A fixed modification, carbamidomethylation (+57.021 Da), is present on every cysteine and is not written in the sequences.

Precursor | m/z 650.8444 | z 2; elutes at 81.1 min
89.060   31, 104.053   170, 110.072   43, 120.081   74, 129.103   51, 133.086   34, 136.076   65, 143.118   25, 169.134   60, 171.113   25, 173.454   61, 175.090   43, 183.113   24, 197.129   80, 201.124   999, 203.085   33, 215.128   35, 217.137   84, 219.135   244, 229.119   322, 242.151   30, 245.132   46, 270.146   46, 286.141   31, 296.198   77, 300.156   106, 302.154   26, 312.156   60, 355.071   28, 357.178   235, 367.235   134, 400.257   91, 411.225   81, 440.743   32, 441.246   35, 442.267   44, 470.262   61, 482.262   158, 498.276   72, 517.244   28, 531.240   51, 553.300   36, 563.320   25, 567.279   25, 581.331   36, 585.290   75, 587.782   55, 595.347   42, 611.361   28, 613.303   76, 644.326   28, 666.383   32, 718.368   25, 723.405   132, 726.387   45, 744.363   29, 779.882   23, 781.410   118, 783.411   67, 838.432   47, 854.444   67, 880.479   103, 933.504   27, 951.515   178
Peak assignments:
y2 +LS	219.135
b2 +DI	229.119
b3 +A	300.156
b4 +G	357.178
b5 +L	470.262
b6 +D	585.290
b8 +PV	781.410
b9 +V	880.479
b10 +A	951.515
b6-H2O	567.279
b10-H2O	933.504
a2	201.124
a5	442.267
internal GL-CO	143.118
internal PV-CO	169.134
internal GL	171.113
internal AM-CO	175.090
internal PV	197.129
internal AM	203.085
internal ML-CO	217.137
internal IAG	242.151
internal ML	245.132
internal GLD	286.141
internal PVV	296.198
internal VAM	302.154
internal DPV	312.156
internal PVVA	367.235
internal DPVV	411.225
internal PVVAM	498.276
internal PVVAML	611.361
imm. M	104.053
Top hit: DIAGLDPVVAMLS
Conf.: very strong
Mods: none
Chemical formula: C57H97N13O19S
Explained intensity: 69%
Backbone bonds with an ion: 9 of 12
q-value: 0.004
Residues whose order the peaks leave open: D1-I2, P7-V8, L12-S13

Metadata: Sample conditions: organism: mouse cecal microbiota; treatment: 100% U-13C glucose labelling; medium: deoxygenated M9 medium with 0.3 g/L sodium thioglycolate; setting: anaerobic incubation. Protease: trypsin. The fragmentation method was HCD, and the measurements were made on Orbitrap Fusion Lumos.